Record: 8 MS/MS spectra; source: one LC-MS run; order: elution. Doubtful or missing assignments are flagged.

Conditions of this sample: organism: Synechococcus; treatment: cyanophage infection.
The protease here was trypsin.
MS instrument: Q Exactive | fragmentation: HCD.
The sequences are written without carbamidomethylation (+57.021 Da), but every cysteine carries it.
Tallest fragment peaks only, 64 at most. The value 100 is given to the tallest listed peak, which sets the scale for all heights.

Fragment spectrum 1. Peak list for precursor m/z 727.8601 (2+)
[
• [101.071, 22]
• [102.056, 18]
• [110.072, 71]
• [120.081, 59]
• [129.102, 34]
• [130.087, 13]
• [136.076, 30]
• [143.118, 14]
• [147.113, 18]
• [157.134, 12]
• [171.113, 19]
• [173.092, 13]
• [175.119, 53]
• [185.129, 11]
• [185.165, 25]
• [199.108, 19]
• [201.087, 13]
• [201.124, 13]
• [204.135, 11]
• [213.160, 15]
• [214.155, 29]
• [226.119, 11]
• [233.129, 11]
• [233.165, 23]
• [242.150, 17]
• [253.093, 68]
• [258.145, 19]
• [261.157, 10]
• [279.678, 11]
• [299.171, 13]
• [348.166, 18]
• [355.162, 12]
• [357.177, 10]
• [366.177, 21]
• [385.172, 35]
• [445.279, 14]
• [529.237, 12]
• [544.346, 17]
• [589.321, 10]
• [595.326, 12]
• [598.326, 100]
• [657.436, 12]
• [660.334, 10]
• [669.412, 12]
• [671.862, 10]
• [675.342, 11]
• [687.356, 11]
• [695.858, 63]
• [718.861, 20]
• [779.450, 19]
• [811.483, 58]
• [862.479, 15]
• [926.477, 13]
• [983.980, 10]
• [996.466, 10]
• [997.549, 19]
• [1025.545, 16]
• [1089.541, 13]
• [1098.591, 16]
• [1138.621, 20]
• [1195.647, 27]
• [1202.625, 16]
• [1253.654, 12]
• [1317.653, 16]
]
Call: HDLYM[Oxidation]ALSYAVR [secure, 99%]
Share of listed intensity explained: 35%
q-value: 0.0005
Explained peaks: 175.119 -> y1 +R; 595.326 -> y5; 926.477 -> y8 +M[Oxidation]AL; 1089.541 -> y9 +Y; 1202.625 -> y10 +L; 1317.653 -> y11 +D; 253.093 -> b2 +HD; 366.177 -> b3 +L; 529.237 -> b4 +Y; 862.479 -> y8-64; 1025.545 -> y9-64; 1138.621 -> y10-64; 1253.654 -> y11-64; 348.166 -> b3-18; 695.858 -> prec-64^2+; 718.861 -> prec-18^2+; 110.072 -> imm(H); 136.076 -> imm(Y)

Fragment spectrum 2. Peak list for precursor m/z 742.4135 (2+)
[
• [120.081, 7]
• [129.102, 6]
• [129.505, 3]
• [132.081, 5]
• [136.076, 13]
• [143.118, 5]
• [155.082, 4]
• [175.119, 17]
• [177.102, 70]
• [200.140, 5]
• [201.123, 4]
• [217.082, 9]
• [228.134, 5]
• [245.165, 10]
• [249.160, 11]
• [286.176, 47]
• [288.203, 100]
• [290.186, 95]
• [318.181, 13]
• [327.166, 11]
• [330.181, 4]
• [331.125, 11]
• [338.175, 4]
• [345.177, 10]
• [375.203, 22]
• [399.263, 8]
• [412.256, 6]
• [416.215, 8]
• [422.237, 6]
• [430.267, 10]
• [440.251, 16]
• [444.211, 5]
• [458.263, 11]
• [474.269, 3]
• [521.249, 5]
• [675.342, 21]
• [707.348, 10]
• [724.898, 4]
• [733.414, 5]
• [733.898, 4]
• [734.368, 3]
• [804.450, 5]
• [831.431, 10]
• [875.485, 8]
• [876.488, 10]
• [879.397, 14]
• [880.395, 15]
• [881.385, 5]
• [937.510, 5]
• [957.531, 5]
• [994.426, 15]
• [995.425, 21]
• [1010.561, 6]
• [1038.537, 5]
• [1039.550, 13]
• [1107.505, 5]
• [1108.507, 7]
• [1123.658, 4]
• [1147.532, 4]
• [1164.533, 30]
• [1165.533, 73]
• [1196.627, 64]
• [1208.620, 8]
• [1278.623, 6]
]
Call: GREALGLLAEADLR [probable, 90%]
Share of listed intensity explained: 21%
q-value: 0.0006
Explained peaks: 175.119 -> y1 +R; 288.203 -> y2 +L; 474.269 -> y4 +AD; 957.531 -> y9; 1010.561 -> b10; 1196.627 -> b12 +AD; 733.414 -> prec-18^2+; 733.898 -> prec-17^2+

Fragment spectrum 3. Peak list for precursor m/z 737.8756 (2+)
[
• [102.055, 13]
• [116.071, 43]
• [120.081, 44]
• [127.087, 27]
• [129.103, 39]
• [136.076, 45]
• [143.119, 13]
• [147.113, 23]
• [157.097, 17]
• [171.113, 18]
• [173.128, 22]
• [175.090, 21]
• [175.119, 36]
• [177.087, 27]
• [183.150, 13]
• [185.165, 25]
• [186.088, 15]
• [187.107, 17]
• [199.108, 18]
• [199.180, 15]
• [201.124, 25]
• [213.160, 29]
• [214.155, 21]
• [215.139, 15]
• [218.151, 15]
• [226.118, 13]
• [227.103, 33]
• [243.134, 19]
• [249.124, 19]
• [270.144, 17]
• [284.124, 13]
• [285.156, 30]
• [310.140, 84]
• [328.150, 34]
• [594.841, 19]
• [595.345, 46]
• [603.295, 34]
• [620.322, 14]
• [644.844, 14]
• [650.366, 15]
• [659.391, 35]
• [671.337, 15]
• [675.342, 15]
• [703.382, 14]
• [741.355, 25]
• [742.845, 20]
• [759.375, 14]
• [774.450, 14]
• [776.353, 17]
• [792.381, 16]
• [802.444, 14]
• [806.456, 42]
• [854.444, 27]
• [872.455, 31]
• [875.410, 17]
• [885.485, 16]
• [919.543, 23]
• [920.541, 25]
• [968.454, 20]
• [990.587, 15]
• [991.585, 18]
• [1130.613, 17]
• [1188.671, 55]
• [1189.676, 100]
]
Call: QMLEASVLPETVSA [uncertain, 60%]; or something unlisted [uncertain, 40%]
Explained peaks: 177.087 -> y2 +SA; 603.295 -> y6; 759.375 -> b7; 872.455 -> b8 +L; 741.355 -> b7-18; 854.444 -> b8-18; 102.055 -> imm(E)

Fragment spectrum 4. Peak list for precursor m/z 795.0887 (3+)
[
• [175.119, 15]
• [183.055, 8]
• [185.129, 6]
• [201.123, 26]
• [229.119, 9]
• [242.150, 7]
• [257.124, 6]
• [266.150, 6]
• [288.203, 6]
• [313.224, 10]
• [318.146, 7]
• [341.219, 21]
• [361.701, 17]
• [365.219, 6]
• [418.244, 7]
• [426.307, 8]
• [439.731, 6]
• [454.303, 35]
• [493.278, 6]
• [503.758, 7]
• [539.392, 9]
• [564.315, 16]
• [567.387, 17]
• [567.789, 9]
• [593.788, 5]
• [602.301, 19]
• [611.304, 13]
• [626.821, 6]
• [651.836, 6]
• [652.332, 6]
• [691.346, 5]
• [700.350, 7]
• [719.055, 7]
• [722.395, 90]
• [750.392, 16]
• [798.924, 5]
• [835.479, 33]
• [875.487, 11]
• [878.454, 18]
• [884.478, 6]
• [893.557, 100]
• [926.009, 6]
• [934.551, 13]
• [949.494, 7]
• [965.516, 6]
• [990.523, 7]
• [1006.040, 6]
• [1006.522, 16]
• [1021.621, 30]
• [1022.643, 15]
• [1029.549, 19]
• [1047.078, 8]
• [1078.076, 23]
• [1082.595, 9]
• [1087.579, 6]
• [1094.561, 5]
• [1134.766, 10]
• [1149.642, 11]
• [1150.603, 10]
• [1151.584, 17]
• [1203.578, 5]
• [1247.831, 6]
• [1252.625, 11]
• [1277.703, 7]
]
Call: DLPPAVGAAWQQQSVLPAEIHR [probable, 90%]
Share of listed intensity explained: 34%
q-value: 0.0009
Explained peaks: 175.119 -> y1 +R; 722.395 -> y6; 361.701 -> y6^2+; 835.479 -> y7 +L; 418.244 -> y7^2+; 934.551 -> y8 +V; 1149.642 -> y10 +QS; 1277.703 -> y11 +Q; 1029.549 -> y19^2+; 1078.076 -> y20^2+ +P; 719.055 -> y20^3+; 229.119 -> b2 +DL; 201.123 -> a2; 266.150 -> int(PPA); 365.219 -> int(PPAV); 493.278 -> int(PPAVGA)

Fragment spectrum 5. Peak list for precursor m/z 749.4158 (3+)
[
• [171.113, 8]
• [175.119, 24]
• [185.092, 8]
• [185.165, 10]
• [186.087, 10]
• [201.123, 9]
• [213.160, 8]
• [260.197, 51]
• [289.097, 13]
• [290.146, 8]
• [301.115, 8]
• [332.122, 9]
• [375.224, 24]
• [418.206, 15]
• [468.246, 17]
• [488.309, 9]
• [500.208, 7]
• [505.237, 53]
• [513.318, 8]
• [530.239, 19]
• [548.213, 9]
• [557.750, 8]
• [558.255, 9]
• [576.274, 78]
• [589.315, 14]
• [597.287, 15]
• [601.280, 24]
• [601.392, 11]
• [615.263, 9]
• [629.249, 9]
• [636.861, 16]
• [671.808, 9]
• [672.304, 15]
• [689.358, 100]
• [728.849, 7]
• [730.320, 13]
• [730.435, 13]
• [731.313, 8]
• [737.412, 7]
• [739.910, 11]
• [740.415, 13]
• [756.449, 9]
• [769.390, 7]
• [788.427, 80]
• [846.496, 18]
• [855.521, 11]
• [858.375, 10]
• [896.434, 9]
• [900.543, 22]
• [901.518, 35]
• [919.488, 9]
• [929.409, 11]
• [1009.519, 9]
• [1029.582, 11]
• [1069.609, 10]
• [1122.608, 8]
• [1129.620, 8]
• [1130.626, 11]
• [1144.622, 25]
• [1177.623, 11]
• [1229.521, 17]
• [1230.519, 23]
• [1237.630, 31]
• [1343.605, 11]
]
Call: KMLAQLAVVDPGSFSNVVATAK [uncertain, 60%]; or something unlisted [uncertain, 40%]
Explained peaks: 1177.623 -> y12; 589.315 -> y12^2+; 756.449 -> b7; 855.521 -> b8 +V; 1069.609 -> b10 +VD; 201.123 -> y2-17; 919.488 -> y9-17
Probably co-isolated: AVCQAAEQANADLLVIASQDR (3+, m/z 748.37): 171.113 -> b2; 175.119 -> y1; 290.146 -> y2; 418.206 -> y3; 505.237 -> y4; 530.239 -> b5; 576.274 -> y5; 601.280 -> b6; 689.358 -> y6; 730.320 -> b7; 788.427 -> y7; 858.375 -> b8; 901.518 -> y8; 1129.620 -> y10; 1229.521 -> b12

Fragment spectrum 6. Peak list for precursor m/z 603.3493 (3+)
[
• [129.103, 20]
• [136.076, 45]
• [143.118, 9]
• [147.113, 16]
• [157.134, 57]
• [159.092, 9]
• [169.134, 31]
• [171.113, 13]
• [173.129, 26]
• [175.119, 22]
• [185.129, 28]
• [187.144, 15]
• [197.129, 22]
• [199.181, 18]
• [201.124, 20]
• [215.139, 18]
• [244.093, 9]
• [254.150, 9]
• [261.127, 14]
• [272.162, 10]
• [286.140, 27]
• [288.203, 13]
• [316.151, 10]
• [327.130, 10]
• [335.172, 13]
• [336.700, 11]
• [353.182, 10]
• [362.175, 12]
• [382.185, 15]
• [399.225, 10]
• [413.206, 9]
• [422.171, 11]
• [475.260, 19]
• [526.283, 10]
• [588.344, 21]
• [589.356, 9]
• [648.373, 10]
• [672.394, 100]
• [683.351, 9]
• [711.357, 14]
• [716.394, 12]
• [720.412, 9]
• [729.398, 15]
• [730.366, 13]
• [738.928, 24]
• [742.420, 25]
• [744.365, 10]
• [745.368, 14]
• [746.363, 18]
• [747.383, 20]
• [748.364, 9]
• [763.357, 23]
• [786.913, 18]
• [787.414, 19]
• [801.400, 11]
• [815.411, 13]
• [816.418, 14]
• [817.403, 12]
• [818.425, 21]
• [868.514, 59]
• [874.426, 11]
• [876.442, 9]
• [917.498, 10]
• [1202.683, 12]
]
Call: LTLM[Oxidation]IPGPTPVPESVLK [probable, 90%]
Share of listed intensity explained: 33%
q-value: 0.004
Explained peaks: 147.113 -> y1 +K; 672.394 -> y6; 336.700 -> y6^2+; 868.514 -> y8 +PV; 215.139 -> b2 +LT; 475.260 -> b4 +LM[Oxidation]; 588.344 -> b5 +I; 742.420 -> b7 +PG; 129.103 -> y1-18; 1202.683 -> y12-18; 197.129 -> b2-18; 187.144 -> a2; 316.151 -> int(ESV); 353.182 -> int(PGPT); 362.175 -> int(TLM[Oxidation]); 413.206 -> int(VPES)

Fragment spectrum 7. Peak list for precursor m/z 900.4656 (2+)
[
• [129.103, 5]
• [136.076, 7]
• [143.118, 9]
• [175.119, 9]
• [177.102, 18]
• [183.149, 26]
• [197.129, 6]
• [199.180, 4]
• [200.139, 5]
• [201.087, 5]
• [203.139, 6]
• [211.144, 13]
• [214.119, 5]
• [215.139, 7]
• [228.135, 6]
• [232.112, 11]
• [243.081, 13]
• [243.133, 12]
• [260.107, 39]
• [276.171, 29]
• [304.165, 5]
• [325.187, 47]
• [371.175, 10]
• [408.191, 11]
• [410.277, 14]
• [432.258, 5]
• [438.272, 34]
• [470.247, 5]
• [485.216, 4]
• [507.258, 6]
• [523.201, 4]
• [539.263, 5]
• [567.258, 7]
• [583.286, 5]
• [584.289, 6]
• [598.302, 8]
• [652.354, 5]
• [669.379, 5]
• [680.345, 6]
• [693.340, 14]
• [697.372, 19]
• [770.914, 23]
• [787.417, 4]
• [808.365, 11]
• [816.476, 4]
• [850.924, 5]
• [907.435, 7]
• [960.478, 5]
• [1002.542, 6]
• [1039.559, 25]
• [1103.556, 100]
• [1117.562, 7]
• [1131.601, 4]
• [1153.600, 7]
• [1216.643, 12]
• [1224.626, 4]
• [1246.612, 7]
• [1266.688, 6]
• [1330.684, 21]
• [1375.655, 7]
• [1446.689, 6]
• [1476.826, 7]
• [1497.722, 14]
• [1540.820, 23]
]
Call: VCPINLPVVDWVM[Oxidation]NK [secure, 99%]
Share of listed intensity explained: 68%
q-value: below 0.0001
Explained peaks: 408.191 -> y3 +M[Oxidation]NK; 507.258 -> y4 +V; 693.340 -> y5 +W; 808.365 -> y6 +D; 907.435 -> y7 +V; 1103.556 -> y9 +PV; 1216.643 -> y10 +L; 1330.684 -> y11 +N; 1540.820 -> y13 +PI; 770.914 -> y13^2+; 850.924 -> y14^2+ +C; 260.107 -> b2 +VC; 470.247 -> b4 +PI; 584.289 -> b5 +N; 697.372 -> b6 +L; 129.103 -> y1-18; 1039.559 -> y9-64; 1266.688 -> y11-64; 1476.826 -> y13-64; 567.258 -> b5-17; 680.345 -> b6-17; 232.112 -> a2; 669.379 -> a6; 183.149 -> int(PI-28); 197.129 -> int(PV); 200.139 -> int(IN-28); 211.144 -> int(PI); 228.135 -> int(IN); 325.187 -> int(PIN); 371.175 -> int(CPI); 438.272 -> int(PINL); 485.216 -> int(CPIN)

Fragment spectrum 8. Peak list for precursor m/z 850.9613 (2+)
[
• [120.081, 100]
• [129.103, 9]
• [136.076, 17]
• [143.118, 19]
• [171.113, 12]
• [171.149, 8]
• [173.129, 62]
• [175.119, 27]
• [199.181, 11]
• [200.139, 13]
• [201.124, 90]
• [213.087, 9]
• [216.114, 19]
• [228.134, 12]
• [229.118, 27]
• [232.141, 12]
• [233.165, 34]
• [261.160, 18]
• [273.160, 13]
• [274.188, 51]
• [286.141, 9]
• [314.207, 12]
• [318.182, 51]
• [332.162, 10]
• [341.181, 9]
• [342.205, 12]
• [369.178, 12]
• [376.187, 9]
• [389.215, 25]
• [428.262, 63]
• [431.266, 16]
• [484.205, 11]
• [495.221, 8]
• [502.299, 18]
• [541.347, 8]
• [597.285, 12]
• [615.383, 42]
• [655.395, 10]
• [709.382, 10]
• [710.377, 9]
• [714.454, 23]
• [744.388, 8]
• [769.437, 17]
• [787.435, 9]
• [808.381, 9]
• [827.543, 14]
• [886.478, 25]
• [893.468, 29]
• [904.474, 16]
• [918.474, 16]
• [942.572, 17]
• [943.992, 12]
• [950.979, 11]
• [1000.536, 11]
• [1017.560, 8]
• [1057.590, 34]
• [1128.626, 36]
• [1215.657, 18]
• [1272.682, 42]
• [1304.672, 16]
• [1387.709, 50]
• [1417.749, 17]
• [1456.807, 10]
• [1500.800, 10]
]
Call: SLLDGSADDLVLLDVR [secure, 99%]
Share of listed intensity explained: 45%
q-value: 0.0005
Explained peaks: 175.119 -> y1 +R; 274.188 -> y2 +V; 389.215 -> y3 +D; 502.299 -> y4 +L; 615.383 -> y5 +L; 714.454 -> y6 +V; 827.543 -> y7 +L; 942.572 -> y8 +D; 1057.590 -> y9 +D; 1128.626 -> y10 +A; 1215.657 -> y11 +S; 1272.682 -> y12 +G; 1387.709 -> y13 +D; 1500.800 -> y14 +L; 201.124 -> b2 +SL; 314.207 -> b3 +L; 173.129 -> a2; 229.118 -> int(LD); 286.141 -> int(LDG); 342.205 -> int(LLD)